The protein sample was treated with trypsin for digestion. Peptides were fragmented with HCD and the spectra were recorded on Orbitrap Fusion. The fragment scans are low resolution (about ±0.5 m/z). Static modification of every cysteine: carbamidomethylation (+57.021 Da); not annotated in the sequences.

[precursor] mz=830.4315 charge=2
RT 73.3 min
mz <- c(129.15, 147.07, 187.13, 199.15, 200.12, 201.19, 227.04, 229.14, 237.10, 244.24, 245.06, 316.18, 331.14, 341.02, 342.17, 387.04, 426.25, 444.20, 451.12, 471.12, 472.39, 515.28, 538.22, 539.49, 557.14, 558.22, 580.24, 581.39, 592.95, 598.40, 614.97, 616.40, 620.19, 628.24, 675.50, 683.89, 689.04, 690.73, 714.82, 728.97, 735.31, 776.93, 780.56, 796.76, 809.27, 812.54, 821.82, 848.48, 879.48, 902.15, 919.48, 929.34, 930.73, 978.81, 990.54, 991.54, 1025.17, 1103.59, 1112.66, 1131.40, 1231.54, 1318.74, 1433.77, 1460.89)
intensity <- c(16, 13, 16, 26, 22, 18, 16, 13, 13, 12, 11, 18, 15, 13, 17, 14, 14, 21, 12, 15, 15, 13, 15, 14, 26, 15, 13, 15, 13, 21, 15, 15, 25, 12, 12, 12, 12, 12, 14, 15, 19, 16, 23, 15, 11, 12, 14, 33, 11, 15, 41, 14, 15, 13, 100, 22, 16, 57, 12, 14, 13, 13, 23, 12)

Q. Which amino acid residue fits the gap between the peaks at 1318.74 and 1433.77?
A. The observed gap, 115.03, agrees with the residue mass of aspartate (D), 115.03.

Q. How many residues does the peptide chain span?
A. 14 residues in total.

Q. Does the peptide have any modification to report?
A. Modifications to report: none.

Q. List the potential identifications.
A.
1. LIDSQIAALDCWVR (99%)

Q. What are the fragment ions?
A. [(199.15, "a_2"), (227.04, "b_2"), (342.17, "b_3"), (557.14, "b_5"), (616.40, "y_10++"), (620.19, "y_4"), (735.31, "y_5"), (812.54, "b_8"), (848.48, "y_6"), (919.48, "y_7"), (990.54, "y_8"), (991.54, "y_8 isotope"), (1103.59, "y_9"), (1231.54, "y_10"), (1318.74, "y_11"), (1433.77, "y_12")]

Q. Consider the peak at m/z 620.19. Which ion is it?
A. m/z 620.19: y_4, the last 4 residues (CWVR), charge 1+.

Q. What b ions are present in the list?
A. b2, b3, b5 and b8.